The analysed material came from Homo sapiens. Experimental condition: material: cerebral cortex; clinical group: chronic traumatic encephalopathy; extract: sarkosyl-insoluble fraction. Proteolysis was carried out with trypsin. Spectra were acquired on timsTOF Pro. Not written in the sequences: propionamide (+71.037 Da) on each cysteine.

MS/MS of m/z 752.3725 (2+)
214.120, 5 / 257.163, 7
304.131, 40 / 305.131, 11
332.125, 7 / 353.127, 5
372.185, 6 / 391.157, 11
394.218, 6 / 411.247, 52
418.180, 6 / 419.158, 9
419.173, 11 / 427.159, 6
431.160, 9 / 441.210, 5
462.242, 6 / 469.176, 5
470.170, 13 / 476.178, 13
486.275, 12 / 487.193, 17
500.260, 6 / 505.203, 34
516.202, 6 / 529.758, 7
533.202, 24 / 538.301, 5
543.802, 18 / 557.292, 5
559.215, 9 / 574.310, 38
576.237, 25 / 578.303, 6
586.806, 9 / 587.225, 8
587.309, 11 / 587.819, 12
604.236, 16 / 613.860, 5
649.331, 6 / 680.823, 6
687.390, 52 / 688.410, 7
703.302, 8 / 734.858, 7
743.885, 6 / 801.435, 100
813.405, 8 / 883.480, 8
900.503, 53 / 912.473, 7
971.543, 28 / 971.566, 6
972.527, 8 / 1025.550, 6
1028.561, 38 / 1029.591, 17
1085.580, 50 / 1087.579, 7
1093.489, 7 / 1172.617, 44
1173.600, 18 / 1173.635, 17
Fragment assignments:
214.12: internal-VN
257.16: y_2-NH3
304.13: a_3
332.13: b_3
394.22: y_3-NH3
411.25: y_3
419.16: b_4
476.18: b_5
486.28: y_8²⁺
505.20: a_6
533.20: b_6
574.31: y_4
576.24: a_7
578.30: y_11-NH3²⁺
586.81: y_11²⁺
587.31: y_11²⁺ isotope
604.24: b_7
687.39: y_5
703.30: b_8
801.44: y_6
883.48: y_7-NH3
900.50: y_7
971.54: y_8
1028.56: y_9
1085.58: y_10
1093.49: b_11
1172.62: y_11
Plausible peptides:
* D(-h2o)AYSGGAVNLYHVR | 0.85
Modified residues: dehydration on D1
Chemical formula: C67H98N20O20
Error: +2.5 ppm
Backbone bonds with an ion: 9 of 13
Residues the ladder does not order: D1-Y3, H12-R14